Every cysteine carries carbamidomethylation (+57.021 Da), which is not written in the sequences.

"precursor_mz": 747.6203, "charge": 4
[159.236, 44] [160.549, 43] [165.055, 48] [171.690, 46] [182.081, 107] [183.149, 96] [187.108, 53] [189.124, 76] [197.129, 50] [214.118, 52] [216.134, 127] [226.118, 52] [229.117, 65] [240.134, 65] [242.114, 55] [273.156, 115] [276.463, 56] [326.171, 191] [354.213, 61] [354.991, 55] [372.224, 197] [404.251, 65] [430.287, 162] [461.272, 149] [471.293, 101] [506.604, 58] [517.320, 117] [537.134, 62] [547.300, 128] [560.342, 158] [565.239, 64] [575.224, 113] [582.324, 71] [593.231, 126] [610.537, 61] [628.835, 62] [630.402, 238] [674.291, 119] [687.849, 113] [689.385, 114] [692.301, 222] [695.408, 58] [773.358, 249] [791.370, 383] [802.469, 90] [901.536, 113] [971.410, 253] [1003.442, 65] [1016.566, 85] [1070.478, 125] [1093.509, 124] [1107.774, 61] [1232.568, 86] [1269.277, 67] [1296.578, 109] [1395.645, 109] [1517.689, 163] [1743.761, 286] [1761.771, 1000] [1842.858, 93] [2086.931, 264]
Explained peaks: 189.124 (y2), 404.251 (y4), 461.272 (y5), 560.342 (y6), 689.385 (y7), 802.469 (y8), 901.536 (y9), 1016.566 (y10), 593.231 (b5), 692.301 (b6), 791.370 (b7), 1003.442 (b9), 1761.771 (b17), 2086.931 (b20), 1093.509 (b21^2), 575.224 (b5-H2O), 674.291 (b6-H2O), 773.358 (b7-H2O), 1743.761 (b17-H2O), 565.239 (a5), 197.129 (internal VP), 216.134 (internal SK), 229.117 (internal ID), 273.156 (internal GSK), 326.171 (internal DPI), 372.224 (internal VGSK), 547.300 (internal PNHVV)
Call: EDPNHVVPDTGAKGDNDPIDVIEVGSKVA - almost certain, 99%
PTMs: none; Molecular formula: C127H203N35O48; Theoretical neutral mass: 2986.4520 Da; Precursor error: +0.0 ppm; Share of listed intensity explained: 61%; Bonds covered: 13 of 28; Source protein: Inorganic pyrophosphatase 1 (pyp-1, Q18680); Residues: 245-273; Taxon: Caenorhabditis elegans; Precursor neutral mass: 2986.452 Da; Termini: one end was not made by the enzyme; Residues whose order the peaks leave open: E1-H5, P8-D9, T10-D17, P18-I19, S26-K27, V28-A29

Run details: The sample was sourced from Caenorhabditis elegans. The sample: strain: syp-4::ha(ie29); gfp::cosa-1(meIs8); genotype: HA-tagged SYP-4, GFP-tagged COSA-1; material: meiotic nuclei from germline; time: young adult (48 hours after L1); medium: peptone-enriched nematode growth medium with E. coli OP50; treatment: bait: anti-HA antibody (SYP-4::HA); extract: anti-HA immunoprecipitation, in-gel digestion. The peptides result from digestion with chymotrypsin.